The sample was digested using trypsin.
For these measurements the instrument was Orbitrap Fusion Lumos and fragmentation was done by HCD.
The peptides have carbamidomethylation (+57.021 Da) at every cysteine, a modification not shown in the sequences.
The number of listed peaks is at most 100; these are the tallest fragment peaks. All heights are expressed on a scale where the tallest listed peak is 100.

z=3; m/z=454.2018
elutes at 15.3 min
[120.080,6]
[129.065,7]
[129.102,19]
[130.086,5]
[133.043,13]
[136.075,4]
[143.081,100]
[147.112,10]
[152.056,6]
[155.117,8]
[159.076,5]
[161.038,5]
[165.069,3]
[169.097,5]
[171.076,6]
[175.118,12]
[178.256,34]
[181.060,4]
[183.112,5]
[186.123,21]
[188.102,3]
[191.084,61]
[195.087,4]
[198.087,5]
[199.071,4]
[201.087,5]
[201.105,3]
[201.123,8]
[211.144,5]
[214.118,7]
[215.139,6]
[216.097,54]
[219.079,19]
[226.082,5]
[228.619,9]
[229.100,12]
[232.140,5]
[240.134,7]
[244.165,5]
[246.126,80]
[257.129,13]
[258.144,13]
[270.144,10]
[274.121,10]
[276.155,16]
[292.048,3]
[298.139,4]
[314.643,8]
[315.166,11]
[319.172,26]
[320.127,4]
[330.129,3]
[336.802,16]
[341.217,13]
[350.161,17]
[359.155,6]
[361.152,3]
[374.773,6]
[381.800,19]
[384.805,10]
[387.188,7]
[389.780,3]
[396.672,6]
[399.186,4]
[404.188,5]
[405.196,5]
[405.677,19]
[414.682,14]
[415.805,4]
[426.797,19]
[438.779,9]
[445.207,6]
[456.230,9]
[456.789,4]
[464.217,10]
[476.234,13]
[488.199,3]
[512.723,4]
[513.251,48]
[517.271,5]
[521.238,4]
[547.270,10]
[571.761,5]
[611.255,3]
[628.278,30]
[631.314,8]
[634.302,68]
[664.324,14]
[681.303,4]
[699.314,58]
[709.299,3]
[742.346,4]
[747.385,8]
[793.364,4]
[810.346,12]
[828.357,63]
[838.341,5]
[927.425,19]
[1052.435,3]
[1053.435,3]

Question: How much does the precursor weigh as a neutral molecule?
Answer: The m/z less the proton mass (1.00728), all multiplied by 3, is 1359.584 Da.

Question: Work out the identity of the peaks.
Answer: 175.118 (y1+); 232.140 (y2+); 319.172 (y3+); 456.230 (y4+); 228.619 (y4++); 513.251 (y5+); 257.129 (y5++); 628.278 (y6+); 314.643 (y6++); 699.314 (y7+); 350.161 (y7++); 828.357 (y8+); 414.682 (y8++); 927.425 (y9+); 464.217 (y9++); 521.238 (y10++); 571.761 (y11++); 219.079 (b2+); 320.127 (b3+); 611.255 (y6-NH3+); 681.303 (y7-H2O+); 810.346 (y8-H2O+); 405.677 (y8-H2O++); 512.723 (y10-NH3++); 191.084 (a2+); 315.166 (internal TNV)

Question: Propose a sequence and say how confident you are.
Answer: SMTNVEADGHSGR
Match probability: 0.99

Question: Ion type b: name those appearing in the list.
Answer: b2 and b3.